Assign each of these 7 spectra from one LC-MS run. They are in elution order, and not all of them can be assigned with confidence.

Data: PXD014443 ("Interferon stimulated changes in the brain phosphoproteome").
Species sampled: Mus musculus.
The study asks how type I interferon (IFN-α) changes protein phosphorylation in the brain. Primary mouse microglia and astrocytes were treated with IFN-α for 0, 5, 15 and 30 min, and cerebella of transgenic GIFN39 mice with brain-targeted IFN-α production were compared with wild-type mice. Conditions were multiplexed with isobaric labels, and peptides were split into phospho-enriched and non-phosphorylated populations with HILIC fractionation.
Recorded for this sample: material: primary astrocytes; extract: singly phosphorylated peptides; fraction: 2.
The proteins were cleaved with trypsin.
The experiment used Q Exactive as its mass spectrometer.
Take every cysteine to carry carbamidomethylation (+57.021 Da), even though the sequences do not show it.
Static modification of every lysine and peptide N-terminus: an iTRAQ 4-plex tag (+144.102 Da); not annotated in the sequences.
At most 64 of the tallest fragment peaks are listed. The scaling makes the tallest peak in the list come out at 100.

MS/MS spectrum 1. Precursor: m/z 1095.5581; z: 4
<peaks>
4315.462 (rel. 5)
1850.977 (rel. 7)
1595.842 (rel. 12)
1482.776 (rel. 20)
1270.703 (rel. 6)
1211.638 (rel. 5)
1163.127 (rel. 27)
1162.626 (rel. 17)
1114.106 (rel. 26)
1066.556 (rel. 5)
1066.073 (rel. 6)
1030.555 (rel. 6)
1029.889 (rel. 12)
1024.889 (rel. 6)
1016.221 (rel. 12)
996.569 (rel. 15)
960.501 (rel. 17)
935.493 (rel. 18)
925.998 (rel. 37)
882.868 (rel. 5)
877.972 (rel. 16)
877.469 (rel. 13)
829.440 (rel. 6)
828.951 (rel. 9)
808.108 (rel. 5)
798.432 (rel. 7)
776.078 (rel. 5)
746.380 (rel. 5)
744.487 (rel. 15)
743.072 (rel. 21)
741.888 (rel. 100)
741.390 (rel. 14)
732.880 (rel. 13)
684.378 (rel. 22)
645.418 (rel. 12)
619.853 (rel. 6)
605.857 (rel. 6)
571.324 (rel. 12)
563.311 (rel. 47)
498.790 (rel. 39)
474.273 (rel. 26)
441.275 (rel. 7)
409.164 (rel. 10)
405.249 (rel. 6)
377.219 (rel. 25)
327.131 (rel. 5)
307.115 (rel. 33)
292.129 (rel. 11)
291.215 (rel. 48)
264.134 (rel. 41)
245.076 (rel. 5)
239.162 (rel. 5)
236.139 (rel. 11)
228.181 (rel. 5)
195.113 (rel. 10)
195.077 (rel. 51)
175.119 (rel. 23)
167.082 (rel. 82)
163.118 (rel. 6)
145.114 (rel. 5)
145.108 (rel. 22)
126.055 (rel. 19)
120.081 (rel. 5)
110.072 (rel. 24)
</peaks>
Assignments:
- y1 +K, 291.22
- y8, 1270.70
- y12(2+), 828.95
- y13(2+) +P, 877.47
- y14 +P, 1850.98
- y14(2+), 926.00
- b3 +VKE, 645.42
- b4 +V, 744.49
- b5(2+) +H, 441.28
- b6 +D, 996.57
- b6(2+), 498.79
- b7(2+) +E, 563.31
- b8(2+) +L, 619.85
- b9(2+) +E, 684.38
- b10 +D, 1482.78
- b10(2+), 741.89
- b11 +L, 1595.84
- b11(2+), 798.43
- y2-NH3(2+), 195.11
- y5-H2O, 746.38
- y15-H3PO4(2+), 960.50
- y18-H3PO4(2+), 1114.11
- y19-H3PO4(2+), 1162.63
- b10-H2O(2+), 732.88
- int(DE), 245.08
- int(PPPL), 405.25
- imm(H), 110.07
- intact tag, 145.11
- y13(2+) 13C, 877.97
- y19-H3PO4(2+) 13C, 1163.13
Possible peptides:
1. VKEVHDELEDLPS[Phospho]PPPPLS[Phospho]PPPTTSPHKQTEDK with an M+1 precursor (0.99)
Elemental formula: C177[13C]12H303N45[15N]4O65P2 | Monoisotopic mass: 4377.1670 Da | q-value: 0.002 | Source protein: Gephyrin (Gphn, Q8BUV3) | Protein positions: 176-208

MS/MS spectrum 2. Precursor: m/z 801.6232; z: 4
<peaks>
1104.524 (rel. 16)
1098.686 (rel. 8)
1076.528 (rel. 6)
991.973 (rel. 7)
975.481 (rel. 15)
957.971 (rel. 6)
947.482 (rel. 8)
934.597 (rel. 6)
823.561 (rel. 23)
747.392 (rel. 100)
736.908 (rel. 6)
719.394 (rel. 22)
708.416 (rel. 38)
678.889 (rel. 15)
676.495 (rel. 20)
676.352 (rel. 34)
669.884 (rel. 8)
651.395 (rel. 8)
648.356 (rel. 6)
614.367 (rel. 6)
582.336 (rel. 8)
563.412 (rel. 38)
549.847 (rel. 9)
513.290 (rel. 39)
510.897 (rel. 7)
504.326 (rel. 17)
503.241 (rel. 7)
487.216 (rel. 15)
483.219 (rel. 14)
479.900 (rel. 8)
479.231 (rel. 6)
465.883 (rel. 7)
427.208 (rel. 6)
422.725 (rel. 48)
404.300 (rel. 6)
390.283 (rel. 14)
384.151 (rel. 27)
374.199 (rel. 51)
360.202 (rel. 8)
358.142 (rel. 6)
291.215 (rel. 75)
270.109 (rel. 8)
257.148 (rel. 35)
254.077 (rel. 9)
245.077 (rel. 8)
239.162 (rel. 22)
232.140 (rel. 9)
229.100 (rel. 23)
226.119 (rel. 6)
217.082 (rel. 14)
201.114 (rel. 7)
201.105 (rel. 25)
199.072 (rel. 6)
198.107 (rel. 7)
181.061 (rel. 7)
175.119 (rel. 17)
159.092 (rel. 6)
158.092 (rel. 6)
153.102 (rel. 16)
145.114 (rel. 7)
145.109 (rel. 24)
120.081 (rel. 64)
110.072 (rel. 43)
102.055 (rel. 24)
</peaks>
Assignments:
- y1 +K, 291.22
- y2 +K, 563.41
- y3 +I, 676.50
- y4 +F, 823.56
- y6 +FQ, 1098.69
- y6(2+), 549.85
- y7(2+) +E, 614.37
- y8(2+) +E, 678.89
- b3 +RPD, 513.29
- b3(2+), 257.15
- b4 +Y, 676.35
- b5 +A, 747.39
- b5(2+), 374.20
- b6(2+) +P, 422.73
- b7 +M, 975.48
- b8 +E, 1104.52
- y5-NH3, 934.60
- y8-H2O(2+), 669.88
- a4, 648.36
- a5, 719.39
- a7, 947.48
- a8, 1076.53
- int(ES-H2O), 199.07
- int(PM-CO), 201.11
- int(ES), 217.08
- int(PM), 229.10
- int(DE), 245.08
- int(PME), 358.14
- imm(E), 102.06
- imm(F), 120.08
- intact tag, 145.11
Possible peptides:
1. RPDYAPMESS[Phospho]DEEDEEFQFIKK with an M+1 precursor (0.50)
2. RPDYAPMES[Phospho]SDEEDEEFQFIKK with an M+1 precursor (0.45)
Source protein: Microfibrillar-associated protein 1A (Mfap1a, C0HKD8) | Protein positions: 44-65

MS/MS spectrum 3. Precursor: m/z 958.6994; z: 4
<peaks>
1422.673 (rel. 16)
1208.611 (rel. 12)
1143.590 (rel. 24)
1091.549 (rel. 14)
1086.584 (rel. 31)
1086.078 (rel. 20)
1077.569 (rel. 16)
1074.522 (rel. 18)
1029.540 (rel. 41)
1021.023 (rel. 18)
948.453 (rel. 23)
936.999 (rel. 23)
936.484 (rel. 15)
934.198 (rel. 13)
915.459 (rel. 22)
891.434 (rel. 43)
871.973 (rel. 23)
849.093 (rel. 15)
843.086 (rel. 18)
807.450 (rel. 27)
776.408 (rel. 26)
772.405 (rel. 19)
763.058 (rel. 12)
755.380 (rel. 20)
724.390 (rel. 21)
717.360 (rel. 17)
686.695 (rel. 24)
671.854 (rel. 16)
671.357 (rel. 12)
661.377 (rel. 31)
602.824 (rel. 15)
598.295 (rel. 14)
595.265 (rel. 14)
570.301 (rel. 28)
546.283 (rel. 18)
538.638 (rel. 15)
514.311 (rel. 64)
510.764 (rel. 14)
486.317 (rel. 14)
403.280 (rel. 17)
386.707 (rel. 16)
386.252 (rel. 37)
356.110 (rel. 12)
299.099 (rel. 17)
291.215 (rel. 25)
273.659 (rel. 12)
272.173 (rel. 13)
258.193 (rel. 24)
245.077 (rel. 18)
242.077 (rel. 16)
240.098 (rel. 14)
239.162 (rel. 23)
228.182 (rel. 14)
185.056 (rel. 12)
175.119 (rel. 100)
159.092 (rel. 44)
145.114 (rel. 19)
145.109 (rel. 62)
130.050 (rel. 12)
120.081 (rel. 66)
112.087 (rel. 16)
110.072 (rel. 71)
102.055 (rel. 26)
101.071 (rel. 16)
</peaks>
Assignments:
- y1 +R, 175.12
- y4(2+) +SQR, 273.66
- y6 +PE, 772.41
- y6(2+), 386.71
- y8(2+) +FT, 510.76
- y9 +A, 1091.55
- y9(2+), 546.28
- y10(2+) +I, 602.82
- y11(2+) +H, 671.36
- y12(2+) +K, 807.45
- y12(3+), 538.64
- y13(2+) +E, 871.97
- y15(2+) +WE, 1029.54
- y15(3+), 686.70
- y16(2+) +I, 1086.08
- y16(3+), 724.39
- y17(2+) +D, 1143.59
- b1 +I, 258.19
- b2 +Q, 386.25
- b3 +Q, 514.31
- b4 +F, 661.38
- b5 +D, 776.41
- b6 +D, 891.43
- b7 +G, 948.45
- y6-NH3, 755.38
- y9-NH3, 1074.52
- y15-NH3(2+), 1021.02
- y16-NH3(2+), 1077.57
- a3, 486.32
- int(DE), 245.08
- int(PESQR), 598.30
- imm(Q), 101.07
- imm(E), 102.06
- imm(H), 110.07
- imm(R-NH3), 112.09
- imm(F), 120.08
- imm(W), 159.09
- intact tag, 145.11
- y11(2+) 13C, 671.85
- y16(2+) 13C, 1086.58
Possible peptides:
1. IQQFDDGGS[Phospho]DEEDIWEEKHIAFTPESQRR with an M+1 precursor (0.99)
Elemental formula: C157[13C]6H245N44[15N]2O59P | Monoisotopic mass: 3829.7465 Da | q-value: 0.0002 | Source protein: Serine/threonine-protein phosphatase 6 regulatory subunit 3 (Ppp6r3, Q922D4) | Protein positions: 580-608

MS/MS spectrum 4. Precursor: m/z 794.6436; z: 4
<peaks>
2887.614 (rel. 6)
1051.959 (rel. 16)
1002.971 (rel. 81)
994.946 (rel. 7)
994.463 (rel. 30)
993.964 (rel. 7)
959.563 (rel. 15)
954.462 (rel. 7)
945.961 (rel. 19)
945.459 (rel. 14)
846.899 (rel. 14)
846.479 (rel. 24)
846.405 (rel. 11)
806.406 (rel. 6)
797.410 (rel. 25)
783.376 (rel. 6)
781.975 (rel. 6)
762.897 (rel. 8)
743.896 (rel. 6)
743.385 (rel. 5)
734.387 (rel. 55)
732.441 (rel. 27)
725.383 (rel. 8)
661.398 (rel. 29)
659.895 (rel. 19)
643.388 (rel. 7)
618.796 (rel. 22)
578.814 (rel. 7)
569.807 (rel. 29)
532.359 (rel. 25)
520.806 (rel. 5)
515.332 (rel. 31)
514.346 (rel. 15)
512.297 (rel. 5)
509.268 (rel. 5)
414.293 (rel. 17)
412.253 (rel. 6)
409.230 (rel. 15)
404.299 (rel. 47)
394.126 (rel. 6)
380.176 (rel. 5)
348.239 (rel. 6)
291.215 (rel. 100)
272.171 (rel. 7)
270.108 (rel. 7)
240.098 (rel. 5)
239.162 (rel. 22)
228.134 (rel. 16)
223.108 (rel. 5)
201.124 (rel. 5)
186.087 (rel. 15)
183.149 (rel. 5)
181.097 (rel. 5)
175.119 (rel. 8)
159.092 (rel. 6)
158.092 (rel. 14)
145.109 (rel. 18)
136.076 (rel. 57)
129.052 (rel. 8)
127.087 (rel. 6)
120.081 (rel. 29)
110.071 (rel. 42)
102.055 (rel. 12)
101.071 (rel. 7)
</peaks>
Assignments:
- y1 +K, 291.22
- y2 +L, 404.30
- y3 +Q, 532.36
- y4 +E, 661.40
- y5 +A, 732.44
- y6 +N, 846.48
- y7 +L, 959.56
- b2 +LR, 414.29
- b9(2+), 618.80
- b12(2+) +LTD, 783.38
- b17(2+), 1051.96
- y3-H2O, 514.35
- y3-NH3, 515.33
- y4-H2O, 643.39
- b6-H3PO4(2+), 412.25
- b8-H3PO4(2+), 512.30
- b9-H3PO4(2+), 569.81
- b12-H3PO4(2+), 734.39
- b13-H3PO4(2+), 762.90
- b14-H3PO4(2+), 806.41
- b16-H3PO4(2+), 945.46
- b17-H3PO4(2+), 1002.97
- int(NA-CO), 158.09
- int(NA), 186.09
- int(LN), 228.13
- int(YDD), 394.13
- imm(Q), 101.07
- imm(E), 102.06
- imm(Y), 136.08
- intact tag, 145.11
- b16-H3PO4(2+) 13C, 945.96
Possible peptides:
1. LRPSRS[Phospho]AEDLTDGSYDDILNAEQLK with an M+1 precursor (0.50)
2. LRPS[Phospho]RSAEDLTDGSYDDILNAEQLK with an M+1 precursor (0.50)
Source protein: Armadillo repeat-containing protein 10 (Armc10, Q9D0L7) | Protein positions: 38-62

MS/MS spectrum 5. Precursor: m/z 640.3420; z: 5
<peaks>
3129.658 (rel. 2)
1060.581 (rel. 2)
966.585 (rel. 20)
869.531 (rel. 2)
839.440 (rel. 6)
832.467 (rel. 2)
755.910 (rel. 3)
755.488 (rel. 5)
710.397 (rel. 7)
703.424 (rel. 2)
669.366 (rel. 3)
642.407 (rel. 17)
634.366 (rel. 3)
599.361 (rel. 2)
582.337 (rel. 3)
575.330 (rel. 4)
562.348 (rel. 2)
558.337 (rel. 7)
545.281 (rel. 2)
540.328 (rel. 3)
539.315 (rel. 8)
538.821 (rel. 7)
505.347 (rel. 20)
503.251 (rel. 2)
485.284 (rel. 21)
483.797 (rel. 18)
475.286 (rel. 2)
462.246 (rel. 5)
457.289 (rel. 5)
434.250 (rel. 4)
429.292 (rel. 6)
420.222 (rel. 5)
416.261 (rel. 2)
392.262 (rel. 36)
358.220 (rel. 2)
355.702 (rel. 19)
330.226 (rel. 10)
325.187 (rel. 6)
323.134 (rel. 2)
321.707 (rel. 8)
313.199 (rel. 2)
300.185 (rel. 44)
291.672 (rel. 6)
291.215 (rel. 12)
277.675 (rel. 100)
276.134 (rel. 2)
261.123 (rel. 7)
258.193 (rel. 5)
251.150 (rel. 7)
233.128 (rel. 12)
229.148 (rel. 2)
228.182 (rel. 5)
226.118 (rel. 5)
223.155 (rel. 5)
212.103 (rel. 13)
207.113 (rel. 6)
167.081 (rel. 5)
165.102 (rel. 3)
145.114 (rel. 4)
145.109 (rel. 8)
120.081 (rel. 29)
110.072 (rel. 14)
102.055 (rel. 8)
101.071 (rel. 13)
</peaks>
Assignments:
- y1 +K, 291.22
- y2 +T, 392.26
- y3 +I, 505.35
- y4 +H, 642.41
- y4(2+), 321.71
- y5 +L, 755.49
- y6 +N, 869.53
- y7 +P, 966.59
- y7(2+), 483.80
- b1 +L, 258.19
- b3 +SA, 416.26
- y7-NH3(2+), 475.29
- y8-H2O(2+), 538.82
- y8-NH3(2+), 539.32
- b4-H3PO4, 485.28
- b5-H3PO4, 582.34
- b6-H3PO4, 710.40
- b7-H3PO4, 839.44
- b10-H3PO4(2+), 634.37
- int(PN), 212.10
- int(LH-CO), 223.16
- int(PQ), 226.12
- int(PY-CO), 233.13
- int(LH), 251.15
- int(PY), 261.12
- int(FQ), 276.13
- int(PNL), 325.19
- int(GK), 330.23
- int(VGK), 429.29
- int(PNLH), 462.25
- int(PYLE), 503.25
- int(EVGK), 558.34
- int(PNLHI), 575.33
- imm(Q), 101.07
- imm(E), 102.06
- imm(H), 110.07
- imm(F), 120.08
- intact tag, 145.11
Possible peptides:
1. LSAS[Phospho]PQEVGKPYLESFQPNLHITK with an M+2 precursor (0.95)
2. LSAS[Phospho]PQEVGKPYLESFQ[Deamidated]PNLHITK with an M+1 precursor (0.05)
Elemental formula: C134[13C]9H228N34[15N]3O43P | Monoisotopic mass: 3194.6742 Da | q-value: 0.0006 | Source protein: Reticulon-4 (Rtn4, Q99P72) | Protein positions: 765-788

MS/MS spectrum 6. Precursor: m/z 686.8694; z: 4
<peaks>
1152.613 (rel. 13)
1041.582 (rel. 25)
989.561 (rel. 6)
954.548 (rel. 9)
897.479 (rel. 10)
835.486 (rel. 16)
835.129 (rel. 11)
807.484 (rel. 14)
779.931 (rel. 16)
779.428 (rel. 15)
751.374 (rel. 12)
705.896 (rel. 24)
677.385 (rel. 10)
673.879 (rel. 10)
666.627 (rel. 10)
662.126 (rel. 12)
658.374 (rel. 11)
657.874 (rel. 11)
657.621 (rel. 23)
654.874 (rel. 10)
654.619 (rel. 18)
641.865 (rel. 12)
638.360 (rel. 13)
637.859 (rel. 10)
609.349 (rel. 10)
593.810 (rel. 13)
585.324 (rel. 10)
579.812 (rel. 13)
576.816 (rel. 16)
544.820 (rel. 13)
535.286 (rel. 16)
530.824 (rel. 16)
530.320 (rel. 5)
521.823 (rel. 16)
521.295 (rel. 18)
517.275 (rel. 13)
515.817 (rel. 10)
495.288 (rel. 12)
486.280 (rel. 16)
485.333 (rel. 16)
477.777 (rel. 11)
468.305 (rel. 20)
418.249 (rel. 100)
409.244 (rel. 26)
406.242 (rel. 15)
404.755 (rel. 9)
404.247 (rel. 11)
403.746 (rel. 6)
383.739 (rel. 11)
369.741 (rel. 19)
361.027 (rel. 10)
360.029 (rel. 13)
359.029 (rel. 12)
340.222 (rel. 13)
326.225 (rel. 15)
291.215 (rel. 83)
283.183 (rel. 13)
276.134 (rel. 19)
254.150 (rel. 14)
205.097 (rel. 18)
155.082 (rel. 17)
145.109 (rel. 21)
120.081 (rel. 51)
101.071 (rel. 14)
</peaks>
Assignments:
- y1 +K, 291.22
- y2 +D, 406.24
- y3 +E, 535.29
- y4 +K, 807.48
- y4(2+), 404.25
- y5 +F, 954.55
- y5(2+), 477.78
- y6 +S, 1041.58
- y6(2+), 521.30
- y7(2+) +Q, 585.32
- y8(2+) +L, 641.87
- y9(2+) +A, 677.39
- y10(2+) +G, 705.90
- y11(2+) +F, 779.43
- b3 +ALR, 485.33
- b5(2+) +PP, 340.22
- b6(2+) +S, 383.74
- b10(2+), 593.81
- y3-H2O, 517.28
- y7-NH3, 1152.61
- y7-NH3(2+), 576.82
- b3-NH3, 468.31
- b4-NH3(2+), 283.18
- b7-H3PO4, 835.49
- b7-H3PO4(2+), 418.25
- b9-H3PO4, 989.56
- b9-H3PO4(2+), 495.29
- b10-H3PO4(2+), 544.82
- prec-H3PO4(4+), 662.13
- int(PG), 155.08
- int(FG), 205.10
- int(PGV), 254.15
- int(FGA), 276.13
- imm(Q), 101.07
- imm(F), 120.08
- intact tag, 145.11
- y11(2+) 13C, 779.93
Possible peptides:
1. ALRPPSS[Phospho]PGVFGALQSFKEDK with an M+1 precursor (0.98)
Elemental formula: C113[13C]9H196N30[15N]3O36P | Monoisotopic mass: 2742.4471 Da | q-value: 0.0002 | Source protein: Lysine-specific demethylase PHF2 (Phf2, Q9WTU0) | Protein positions: 645-665

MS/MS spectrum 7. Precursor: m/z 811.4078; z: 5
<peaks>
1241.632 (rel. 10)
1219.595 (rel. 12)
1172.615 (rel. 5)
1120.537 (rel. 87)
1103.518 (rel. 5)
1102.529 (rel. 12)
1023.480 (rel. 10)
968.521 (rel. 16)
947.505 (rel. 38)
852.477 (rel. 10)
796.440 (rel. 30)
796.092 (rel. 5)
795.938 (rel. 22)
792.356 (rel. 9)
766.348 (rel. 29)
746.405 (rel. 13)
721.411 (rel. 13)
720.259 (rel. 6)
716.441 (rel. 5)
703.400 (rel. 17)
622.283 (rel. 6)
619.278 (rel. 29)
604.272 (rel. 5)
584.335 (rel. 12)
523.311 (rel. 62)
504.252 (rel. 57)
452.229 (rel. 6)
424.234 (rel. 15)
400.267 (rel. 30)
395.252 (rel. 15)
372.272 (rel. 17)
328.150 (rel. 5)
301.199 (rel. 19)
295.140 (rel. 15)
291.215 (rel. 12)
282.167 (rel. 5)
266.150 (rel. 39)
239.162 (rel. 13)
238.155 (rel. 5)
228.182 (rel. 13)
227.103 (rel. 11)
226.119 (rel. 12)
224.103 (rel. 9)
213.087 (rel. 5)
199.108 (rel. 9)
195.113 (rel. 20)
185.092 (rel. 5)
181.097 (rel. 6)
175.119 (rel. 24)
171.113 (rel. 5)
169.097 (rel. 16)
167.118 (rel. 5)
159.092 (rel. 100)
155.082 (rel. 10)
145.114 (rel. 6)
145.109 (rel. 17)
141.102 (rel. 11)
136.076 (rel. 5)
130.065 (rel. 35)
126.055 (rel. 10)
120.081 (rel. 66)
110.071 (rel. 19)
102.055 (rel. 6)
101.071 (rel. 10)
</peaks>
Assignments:
- y1 +R, 175.12
- y4 +TNN, 504.25
- y5 +D, 619.28
- y6 +F, 766.35
- y9 +SGL, 1023.48
- y10 +P, 1120.54
- y11 +V, 1219.60
- y12(2+) +K, 746.41
- y13(2+) +V, 795.94
- y14(2+) +I, 852.48
- y21(3+), 796.09
- b1 +H, 282.17
- b2 +L, 395.25
- b3 +Q, 523.31
- b5 +PT, 721.41
- b7 +PE, 947.51
- b9 +PQ, 1172.62
- y10-H2O, 1102.53
- y10-NH3, 1103.52
- b5-H2O, 703.40
- b10-H3PO4, 1241.63
- int(PA-CO), 141.10
- int(PP-CO), 167.12
- int(PA), 169.10
- int(GL), 171.11
- int(PT-H2O), 181.10
- int(PS), 185.09
- int(PP), 195.11
- int(PT), 199.11
- int(QP), 226.12
- int(PE), 227.10
- int(PPA), 266.15
- int(TPE), 328.15
- int(VK), 372.27
- int(PPAW), 452.23
- int(PQS[Phospho]PTE), 720.26
- imm(Q), 101.07
- imm(E), 102.06
- imm(H), 110.07
- imm(F), 120.08
- imm(W), 159.09
- intact tag, 145.11
- y13(2+) 13C, 796.44
Possible peptides:
1. HLQPTPEPQS[Phospho]PTEPPAWGSSIVKVPSGLFDTNNR with an M+1 precursor (0.80)
2. HLQPTPEPQSPT[Phospho]EPPAWGSSIVKVPSGLFDTNNR with an M+1 precursor (0.05)
Source protein: DENN domain-containing protein 4C (Dennd4c, A6H8H2) | Protein positions: 962-995